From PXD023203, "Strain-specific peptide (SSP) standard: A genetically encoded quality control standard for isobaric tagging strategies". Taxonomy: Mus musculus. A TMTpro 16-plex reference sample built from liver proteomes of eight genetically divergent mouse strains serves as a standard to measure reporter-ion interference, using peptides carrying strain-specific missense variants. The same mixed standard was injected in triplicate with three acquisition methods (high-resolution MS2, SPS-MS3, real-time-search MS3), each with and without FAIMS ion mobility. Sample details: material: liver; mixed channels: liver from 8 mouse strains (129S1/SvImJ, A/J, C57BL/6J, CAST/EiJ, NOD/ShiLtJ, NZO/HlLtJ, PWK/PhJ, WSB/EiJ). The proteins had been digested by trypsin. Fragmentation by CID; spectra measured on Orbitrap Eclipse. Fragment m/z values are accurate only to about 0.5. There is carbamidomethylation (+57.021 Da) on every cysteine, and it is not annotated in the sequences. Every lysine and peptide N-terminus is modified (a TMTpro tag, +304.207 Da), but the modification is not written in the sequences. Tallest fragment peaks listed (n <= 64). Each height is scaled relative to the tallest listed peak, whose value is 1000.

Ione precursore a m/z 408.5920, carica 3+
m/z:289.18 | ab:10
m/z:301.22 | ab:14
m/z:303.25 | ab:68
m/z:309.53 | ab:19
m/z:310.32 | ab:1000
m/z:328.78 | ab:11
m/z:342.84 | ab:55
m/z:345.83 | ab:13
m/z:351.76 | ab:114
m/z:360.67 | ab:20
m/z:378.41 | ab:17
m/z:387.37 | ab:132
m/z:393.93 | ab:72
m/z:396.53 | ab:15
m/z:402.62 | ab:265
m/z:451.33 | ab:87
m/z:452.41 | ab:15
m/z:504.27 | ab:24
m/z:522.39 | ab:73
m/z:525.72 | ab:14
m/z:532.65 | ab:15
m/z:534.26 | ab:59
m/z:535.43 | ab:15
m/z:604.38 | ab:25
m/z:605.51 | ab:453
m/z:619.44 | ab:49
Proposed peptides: {"TGAAPAK": 0.40, "GAATPAK": 0.15, "ASAAPAK": 0.15, "AASAPAK": 0.05}
Fragment annotation (best match): y1+ +K (451.33) | y2+ +A (522.39) | y3+ +P (619.44) | y3++ (310.32) | b3+ +TGA (534.26) | b4+ +A (605.51) | b4++ (303.25) | b5++ +P (351.76) | b6++ +A (387.37) | b5-H2O++ (342.84) | precursor-H2O+++ (402.62) | y1+ 13C (452.41) | b3+ 13C (535.43)